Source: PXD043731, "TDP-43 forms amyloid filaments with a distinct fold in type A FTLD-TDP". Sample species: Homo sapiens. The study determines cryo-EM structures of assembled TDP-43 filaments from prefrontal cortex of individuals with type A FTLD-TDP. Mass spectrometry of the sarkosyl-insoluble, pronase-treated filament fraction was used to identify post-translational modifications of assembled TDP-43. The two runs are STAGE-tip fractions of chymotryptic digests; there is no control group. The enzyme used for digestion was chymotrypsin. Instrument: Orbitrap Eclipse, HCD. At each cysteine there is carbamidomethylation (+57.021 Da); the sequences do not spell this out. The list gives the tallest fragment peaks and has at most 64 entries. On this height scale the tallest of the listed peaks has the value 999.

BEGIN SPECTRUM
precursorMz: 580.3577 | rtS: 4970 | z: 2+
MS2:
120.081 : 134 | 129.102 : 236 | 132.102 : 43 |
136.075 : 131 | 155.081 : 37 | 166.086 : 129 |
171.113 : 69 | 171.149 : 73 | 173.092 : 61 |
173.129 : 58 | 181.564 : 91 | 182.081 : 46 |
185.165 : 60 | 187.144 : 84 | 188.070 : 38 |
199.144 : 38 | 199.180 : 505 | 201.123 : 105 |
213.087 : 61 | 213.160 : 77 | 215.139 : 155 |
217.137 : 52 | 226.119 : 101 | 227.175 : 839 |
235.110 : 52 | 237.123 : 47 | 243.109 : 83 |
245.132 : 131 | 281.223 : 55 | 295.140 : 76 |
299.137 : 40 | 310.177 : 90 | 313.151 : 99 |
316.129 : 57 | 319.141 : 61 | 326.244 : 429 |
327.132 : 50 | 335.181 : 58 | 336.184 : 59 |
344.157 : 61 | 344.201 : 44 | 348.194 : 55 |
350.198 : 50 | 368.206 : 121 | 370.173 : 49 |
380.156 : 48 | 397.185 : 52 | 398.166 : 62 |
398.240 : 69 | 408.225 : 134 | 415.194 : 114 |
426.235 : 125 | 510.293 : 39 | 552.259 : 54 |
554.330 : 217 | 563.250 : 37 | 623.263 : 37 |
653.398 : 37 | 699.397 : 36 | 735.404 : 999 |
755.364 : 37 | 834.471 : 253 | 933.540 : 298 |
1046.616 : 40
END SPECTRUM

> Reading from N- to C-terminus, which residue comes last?
Residue: tyrosine (Y).

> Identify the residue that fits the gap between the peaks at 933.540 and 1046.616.
The residue matching the gap of 113.076 is leucine or isoleucine (L/I), residue mass 113.084.

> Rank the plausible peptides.
LLVVPGASIKY
Est. probability: 0.99
Other possibilities: n/a

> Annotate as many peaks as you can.
136.075 is Y immonium, 155.081 is internal PG, 171.149 is internal VV-CO, 173.129 is internal SI-CO, 182.081 is y1, 185.165 is internal LV-CO, 199.144 is internal VV, 199.180 is a2, 201.123 is internal SI, 213.160 is internal LV, 226.119 is internal PGA, 227.175 is b2, 310.177 is y2, 313.151 is internal PGAS, 326.244 is b3, 368.206 is y7++, 426.235 is internal PGASI, 510.293 is y4, 554.330 is internal PGASIK, 735.404 is y7, 834.471 is y8, 933.540 is y9, 1046.616 is y10

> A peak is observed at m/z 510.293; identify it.
The signal at m/z 510.293 is annotated y4: the last 4 residues (SIKY), charge 1+.

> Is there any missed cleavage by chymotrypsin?
2 left uncut: after L1 and L2.

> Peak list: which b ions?
b2 and b3.